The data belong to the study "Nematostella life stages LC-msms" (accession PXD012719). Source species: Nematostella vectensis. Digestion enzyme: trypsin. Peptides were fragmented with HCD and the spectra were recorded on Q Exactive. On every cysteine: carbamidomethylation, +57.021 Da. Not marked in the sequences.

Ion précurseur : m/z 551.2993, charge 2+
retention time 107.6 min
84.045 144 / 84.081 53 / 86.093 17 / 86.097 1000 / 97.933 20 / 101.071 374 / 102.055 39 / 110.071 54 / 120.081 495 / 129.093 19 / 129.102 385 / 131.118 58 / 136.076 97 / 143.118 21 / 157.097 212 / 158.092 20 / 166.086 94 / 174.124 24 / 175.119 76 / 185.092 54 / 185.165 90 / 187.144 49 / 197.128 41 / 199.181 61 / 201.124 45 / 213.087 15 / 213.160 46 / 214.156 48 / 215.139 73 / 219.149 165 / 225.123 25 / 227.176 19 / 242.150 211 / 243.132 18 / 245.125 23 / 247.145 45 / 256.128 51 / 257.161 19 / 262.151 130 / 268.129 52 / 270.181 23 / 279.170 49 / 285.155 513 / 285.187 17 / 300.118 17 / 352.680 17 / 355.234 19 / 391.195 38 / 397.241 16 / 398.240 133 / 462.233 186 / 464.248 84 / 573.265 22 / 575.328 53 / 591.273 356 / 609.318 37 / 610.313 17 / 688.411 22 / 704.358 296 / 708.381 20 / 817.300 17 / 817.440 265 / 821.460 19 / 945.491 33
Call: (+43.01)-IQLIEAESR (fairly confident, 90%)
Modifications: carbamylation on the N-terminus | Chemical formula: C46H80N14O17 | Precursor error: +1.3 ppm | Bond coverage: 8 of 8 | Organism: Nematostella vectensis
Peak annotations: 86.10 -> immonium L/I; 285.16 -> b2; 129.10 -> a1; 101.07 -> immonium Q; 591.27 -> y5; 704.36 -> y6; 817.44 -> y7; 157.10 -> b1; 242.15 -> internal QL; 462.23 -> y4; 84.05 -> immonium E-H2O; 398.24 -> b3; 262.15 -> y2; 464.25 -> y8-H2O++; 175.12 -> y1; 215.14 -> internal IE-CO; 199.18 -> internal LI-CO; 268.13 -> b2-NH3; 214.16 -> internal QL-CO; 102.06 -> immonium E; 391.20 -> y3; 945.49 -> y8; 225.12 -> internal IE-H2O; 245.13 -> y2-NH3; 573.27 -> y5-H2O; 158.09 -> y1-NH3; 257.16 -> a2; 227.18 -> internal LI; 355.23 -> internal QLI; 243.13 -> internal IE; 352.68 -> y6++